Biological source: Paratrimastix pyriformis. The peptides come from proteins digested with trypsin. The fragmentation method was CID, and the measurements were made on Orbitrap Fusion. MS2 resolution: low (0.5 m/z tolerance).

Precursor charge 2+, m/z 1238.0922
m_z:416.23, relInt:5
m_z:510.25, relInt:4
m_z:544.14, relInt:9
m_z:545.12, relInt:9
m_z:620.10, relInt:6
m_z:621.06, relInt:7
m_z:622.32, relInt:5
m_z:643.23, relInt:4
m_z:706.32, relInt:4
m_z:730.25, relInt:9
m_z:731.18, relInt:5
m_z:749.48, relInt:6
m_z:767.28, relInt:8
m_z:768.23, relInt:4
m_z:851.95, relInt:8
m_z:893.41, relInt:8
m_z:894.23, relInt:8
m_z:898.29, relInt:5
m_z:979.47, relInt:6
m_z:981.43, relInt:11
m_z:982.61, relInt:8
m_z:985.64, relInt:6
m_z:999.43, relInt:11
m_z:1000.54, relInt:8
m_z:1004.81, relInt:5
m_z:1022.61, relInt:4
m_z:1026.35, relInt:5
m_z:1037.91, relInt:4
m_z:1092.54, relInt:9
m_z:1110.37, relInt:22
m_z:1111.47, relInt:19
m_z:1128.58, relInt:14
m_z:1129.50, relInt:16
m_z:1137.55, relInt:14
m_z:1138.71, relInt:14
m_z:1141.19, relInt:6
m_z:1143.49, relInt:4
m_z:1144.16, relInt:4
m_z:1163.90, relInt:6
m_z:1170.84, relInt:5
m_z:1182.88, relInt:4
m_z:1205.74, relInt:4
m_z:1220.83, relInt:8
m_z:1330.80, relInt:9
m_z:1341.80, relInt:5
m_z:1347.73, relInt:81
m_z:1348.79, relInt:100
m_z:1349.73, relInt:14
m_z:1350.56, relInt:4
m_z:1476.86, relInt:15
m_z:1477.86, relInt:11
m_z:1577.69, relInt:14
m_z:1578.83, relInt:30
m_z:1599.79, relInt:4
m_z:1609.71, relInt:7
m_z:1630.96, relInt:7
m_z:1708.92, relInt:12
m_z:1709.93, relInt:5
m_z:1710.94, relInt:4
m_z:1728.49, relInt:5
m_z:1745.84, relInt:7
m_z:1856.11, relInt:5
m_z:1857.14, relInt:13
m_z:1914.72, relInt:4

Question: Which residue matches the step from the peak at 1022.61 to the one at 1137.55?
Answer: For a gap of 114.94, the match is aspartate (D), with residue mass 115.03.

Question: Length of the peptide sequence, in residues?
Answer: Residue count: 20.

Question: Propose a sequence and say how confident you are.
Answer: DYEVLFMTEPIDEYSVQQLR - 99%

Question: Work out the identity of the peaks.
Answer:
- y(3), 416.23
- y(4), 544.14
- b(5), 620.10
- y(5), 643.23
- y(6), 730.25
- y(6) isotope, 731.18
- b(6)-H2O, 749.48
- b(6), 767.28
- b(6) isotope, 768.23
- y(7), 893.41
- b(7), 898.29
- b(8)-H2O, 981.43
- b(8)-H2O isotope, 982.61
- b(8), 999.43
- b(8) isotope, 1000.54
- y(8), 1022.61
- b(9)-H2O, 1110.37
- b(9)-H2O isotope, 1111.47
- b(9), 1128.58
- y(9), 1137.55
- y(11)-NH3, 1330.80
- y(11), 1347.73
- y(12), 1476.86
- y(12) isotope, 1477.86
- y(13), 1577.69
- y(14), 1708.92
- y(14) isotope, 1709.93
- b(14), 1745.84

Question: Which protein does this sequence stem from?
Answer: Heat shock cognate protein 80 (PAPYR_10230, A0ABQ8UAM0), residues 492 to 511; the same sequence is also encoded elsewhere (other genes: 1).

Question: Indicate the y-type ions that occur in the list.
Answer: y3, y4, y5, y6, y7, y8, y9, y11, y12, y13 and y14.

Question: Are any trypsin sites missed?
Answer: No.